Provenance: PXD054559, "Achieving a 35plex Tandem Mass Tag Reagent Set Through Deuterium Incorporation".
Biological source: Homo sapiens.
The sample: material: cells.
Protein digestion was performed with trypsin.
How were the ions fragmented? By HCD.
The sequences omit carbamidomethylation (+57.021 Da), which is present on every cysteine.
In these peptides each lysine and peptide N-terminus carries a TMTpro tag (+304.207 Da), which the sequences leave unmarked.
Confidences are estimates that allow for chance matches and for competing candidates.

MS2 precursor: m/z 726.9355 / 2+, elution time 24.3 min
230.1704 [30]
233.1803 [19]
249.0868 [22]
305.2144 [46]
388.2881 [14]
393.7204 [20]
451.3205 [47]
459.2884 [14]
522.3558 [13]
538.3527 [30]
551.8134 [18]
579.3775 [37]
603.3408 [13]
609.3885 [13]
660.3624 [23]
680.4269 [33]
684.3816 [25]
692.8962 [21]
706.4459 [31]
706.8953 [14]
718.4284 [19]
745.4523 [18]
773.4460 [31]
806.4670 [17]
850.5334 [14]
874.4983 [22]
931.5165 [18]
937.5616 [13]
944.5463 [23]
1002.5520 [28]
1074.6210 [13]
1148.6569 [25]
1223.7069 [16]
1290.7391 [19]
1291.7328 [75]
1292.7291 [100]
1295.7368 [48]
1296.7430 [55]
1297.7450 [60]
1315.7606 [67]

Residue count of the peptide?
Number of residues: 10.

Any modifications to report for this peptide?
No, none to report.

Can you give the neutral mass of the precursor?
Result 1451.856 Da; calc: (m/z − 1.00728) × 2.

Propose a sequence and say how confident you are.
PGGSGLTGAK (99%)

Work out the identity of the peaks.
305.2144 [whole tag], 451.3205 [y(1)], 459.2884 [b(2)], 522.3558 [y(2)], 579.3775 [y(3)], 603.3408 [b(4)], 660.3624 [b(5)], 680.4269 [y(4)], 718.4284 [prec-NH3^2], 745.4523 [a(6)], 773.4460 [b(6)], 850.5334 [y(6)], 874.4983 [b(7)], 931.5165 [b(8)], 937.5616 [y(7)], 1002.5520 [b(9)]

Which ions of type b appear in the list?
b2, b4, b5, b6, b7, b8 and b9.

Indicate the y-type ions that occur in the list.
y1, y2, y3, y4, y6 and y7.

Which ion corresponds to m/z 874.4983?
For m/z 874.4983, the assignment is b(7): the first 7 residues (PGGSGLT), charge 1+.

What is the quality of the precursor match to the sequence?
With a calculated m/z of 726.9369, the error comes to -2.0 ppm.